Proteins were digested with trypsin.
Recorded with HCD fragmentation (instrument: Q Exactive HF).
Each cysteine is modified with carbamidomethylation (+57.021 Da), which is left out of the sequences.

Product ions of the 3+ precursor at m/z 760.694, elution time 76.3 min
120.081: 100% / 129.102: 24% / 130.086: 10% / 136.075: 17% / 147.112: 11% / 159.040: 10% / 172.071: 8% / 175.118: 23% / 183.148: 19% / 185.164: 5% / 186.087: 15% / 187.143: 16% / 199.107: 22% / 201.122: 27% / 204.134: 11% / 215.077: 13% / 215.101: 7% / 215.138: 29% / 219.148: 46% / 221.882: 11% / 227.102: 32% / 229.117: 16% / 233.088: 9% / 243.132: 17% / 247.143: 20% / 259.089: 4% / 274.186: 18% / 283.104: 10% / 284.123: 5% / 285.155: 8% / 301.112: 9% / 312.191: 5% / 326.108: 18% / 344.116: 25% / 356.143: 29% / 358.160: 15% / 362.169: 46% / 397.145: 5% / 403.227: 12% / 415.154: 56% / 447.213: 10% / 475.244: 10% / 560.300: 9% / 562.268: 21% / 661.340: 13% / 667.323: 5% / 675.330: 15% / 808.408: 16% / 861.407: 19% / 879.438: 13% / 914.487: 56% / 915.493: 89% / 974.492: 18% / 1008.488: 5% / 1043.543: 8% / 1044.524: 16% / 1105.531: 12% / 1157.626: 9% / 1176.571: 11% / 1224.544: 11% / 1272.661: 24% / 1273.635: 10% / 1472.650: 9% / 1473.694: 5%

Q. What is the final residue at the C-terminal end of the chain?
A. Arginine, i.e. R.

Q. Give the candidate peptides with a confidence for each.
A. IEPEEPITFSEEAFVSHYR (confidence 99%)

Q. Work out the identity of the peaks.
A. imm(F) = 120.081, imm(Y) = 136.075, y1 = 175.118, a2 = 215.138, b2 = 243.132, a3 = 312.191, internal EPE = 356.143, y3 = 475.244, y4 = 562.268, y5 = 661.340, internal PEEPIT = 667.323, internal PITFSE = 675.330, b7 = 808.408, y7 = 879.438, y8 = 1008.488, y10 = 1224.544, b13 = 1472.650

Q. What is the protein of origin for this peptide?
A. DENN domain-containing protein 1A (Dennd1a, Q8K382), residues 329 to 347.

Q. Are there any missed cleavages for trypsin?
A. No missed cleavages.

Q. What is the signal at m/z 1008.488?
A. Ion: y8. m/z: 1008.488. Corresponds to the last 8 residues (EAFVSHYR), charge 1+.

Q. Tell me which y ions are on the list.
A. y1, y3, y4, y5, y7, y8 and y10.